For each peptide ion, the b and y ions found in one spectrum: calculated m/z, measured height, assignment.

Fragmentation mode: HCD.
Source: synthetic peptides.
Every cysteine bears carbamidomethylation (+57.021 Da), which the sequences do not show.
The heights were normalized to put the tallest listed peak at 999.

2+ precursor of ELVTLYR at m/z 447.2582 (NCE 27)
  {175.119, 80} y1+
  {243.134, 190} b2+
  {276.661, 40} y4++
  {326.195, 40} y5++
  {338.182, 270} y2+
  {342.202, 10} b3+
  {451.266, 330} y3+
  {552.314, 999} y4+
  {651.382, 490} y5+
  {764.466, 10} y6+

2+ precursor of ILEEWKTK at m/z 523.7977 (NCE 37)
  {147.113, 90} y1+
  {227.175, 380} b2+
  {248.160, 240} y2+
  {356.218, 40} b3+
  {376.255, 340} y3+
  {467.256, 90} y7++
  {562.335, 460} y4+
  {691.377, 370} y5+
  {820.420, 999} y6+
  {933.504, 589} y7+

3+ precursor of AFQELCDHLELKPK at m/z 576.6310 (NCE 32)
  {147.113, 63} y1+
  {219.113, 303} b2+
  {244.166, 999} y2+
  {347.171, 63} b3+
  {372.261, 114} y3+
  {432.769, 114} y7++
  {476.214, 25} b4+
  {485.345, 101} y4+
  {490.282, 76} y8++
  {570.298, 329} y9++
  {614.387, 89} y5+
  {626.840, 367} y10++
  {691.361, 455} y11++
  {727.471, 76} y6+
  {755.390, 253} y12++
  {828.924, 25} y13++
  {864.530, 63} y7+
  {979.557, 38} y8+
  {1139.588, 63} y9+
  {1252.672, 25} y10+

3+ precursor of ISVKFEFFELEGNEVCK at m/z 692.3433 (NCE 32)
  {147.113, 180} y1+
  {201.123, 140} b2+
  {307.143, 749} y2+
  {325.152, 30} y5++
  {406.212, 250} y3+
  {418.184, 10} y7++
  {426.237, 50} b7++
  {428.287, 30} b4+
  {474.726, 40} y8++
  {499.771, 40} b8++
  {535.254, 110} y4+
  {564.292, 70} b9++
  {575.355, 70} b5+
  {649.297, 130} y5+
  {704.398, 170} b6+
  {706.319, 999} y6+
  {835.361, 699} y7+
  {851.466, 450} b7+
  {888.419, 20} y14++
  {948.445, 360} y8+
  {998.535, 200} b8+
  {1077.488, 130} y9+
  {1127.577, 320} b9+
  {1224.557, 20} y10+
  {1240.661, 20} b10+

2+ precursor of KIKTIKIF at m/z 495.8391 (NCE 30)
  {166.086, 250} y1+
  {242.186, 198} b2+
  {279.170, 291} y2+
  {356.758, 167} b6++
  {370.281, 62} b3+
  {375.250, 62} y6++
  {407.265, 104} y3+
  {413.300, 999} b7++
  {431.792, 31} y7++
  {471.329, 114} b4+
  {520.349, 42} y4+
  {584.413, 364} b5+
  {621.397, 94} y5+
  {712.508, 250} b6+
  {749.492, 354} y6+
  {825.592, 83} b7+
  {862.576, 114} y7+